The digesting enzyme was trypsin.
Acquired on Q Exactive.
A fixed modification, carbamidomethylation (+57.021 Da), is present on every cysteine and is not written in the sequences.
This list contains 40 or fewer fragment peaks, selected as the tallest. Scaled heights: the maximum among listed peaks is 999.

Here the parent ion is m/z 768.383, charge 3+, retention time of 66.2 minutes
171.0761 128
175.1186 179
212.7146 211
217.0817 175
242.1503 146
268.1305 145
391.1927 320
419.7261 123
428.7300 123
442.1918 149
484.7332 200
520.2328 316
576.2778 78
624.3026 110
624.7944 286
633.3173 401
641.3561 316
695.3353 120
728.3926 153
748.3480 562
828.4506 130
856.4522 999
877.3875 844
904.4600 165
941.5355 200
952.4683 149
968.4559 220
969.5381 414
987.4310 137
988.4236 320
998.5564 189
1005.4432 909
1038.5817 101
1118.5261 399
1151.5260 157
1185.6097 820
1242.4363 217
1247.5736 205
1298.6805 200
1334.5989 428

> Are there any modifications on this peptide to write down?
No, none.

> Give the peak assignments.
m/z 856.4522: b(7)
m/z 1005.4432: y(8)
m/z 877.3875: y(7)
m/z 1185.6097: b(10)
m/z 748.3480: y(6)
m/z 1334.5989: y(11)
m/z 969.5381: b(8)
m/z 633.3173: y(5)
m/z 1118.5261: y(9)
m/z 988.4236: y(8)-NH3
m/z 391.1927: y(3)
m/z 641.3561: b(5)
m/z 520.2328: y(4)
m/z 1247.5736: y(10)
m/z 1298.6805: b(11)
m/z 941.5355: a(8)
m/z 175.1186: y(1)
m/z 217.0817: internal ES
m/z 728.3926: b(6)
m/z 242.1503: internal QI
m/z 987.4310: y(8)-H2O
m/z 828.4506: a(7)
m/z 419.7261: b(7)-H2O 2+
m/z 428.7300: b(7) 2+

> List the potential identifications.
IRELESQISELQEDLESER
Conf.: very strong

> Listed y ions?
y1, y3, y4, y5, y6, y7, y8, y9, y10 and y11.

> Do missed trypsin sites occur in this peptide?
1: after R2.